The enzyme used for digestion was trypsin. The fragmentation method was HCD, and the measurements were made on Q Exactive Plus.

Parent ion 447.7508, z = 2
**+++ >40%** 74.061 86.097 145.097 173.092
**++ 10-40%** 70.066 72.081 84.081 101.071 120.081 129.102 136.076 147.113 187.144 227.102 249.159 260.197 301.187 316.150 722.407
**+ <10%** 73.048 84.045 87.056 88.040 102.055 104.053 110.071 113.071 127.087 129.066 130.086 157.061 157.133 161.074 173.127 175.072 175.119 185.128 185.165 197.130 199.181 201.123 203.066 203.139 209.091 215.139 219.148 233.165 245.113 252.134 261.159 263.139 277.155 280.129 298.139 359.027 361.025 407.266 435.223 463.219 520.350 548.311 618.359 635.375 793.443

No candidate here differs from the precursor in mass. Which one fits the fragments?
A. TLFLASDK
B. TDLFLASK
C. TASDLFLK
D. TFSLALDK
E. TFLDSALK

C.

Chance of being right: 99%
Labelled peaks: 147.113 -> y1 | 260.197 -> y2 | 407.266 -> y3 | 520.350 -> y4 | 635.375 -> y5 | 722.407 -> y6 | 793.443 -> y7 | 173.092 -> b2 | 129.102 -> y1-H2O | 130.086 -> y1-NH3 | 74.061 -> a1 | 145.097 -> a2 | 175.072 -> int(SD-CO) | 203.066 -> int(SD) | 233.165 -> int(LF-CO) | 261.159 -> int(LF) | 298.139 -> int(SDL-H2O) | 316.150 -> int(SDL) | 463.219 -> int(SDLF) | 84.081 -> Imm-K-NH3 | 86.097 -> Imm-L/I | 88.040 -> Imm-D | 120.081 -> Imm-F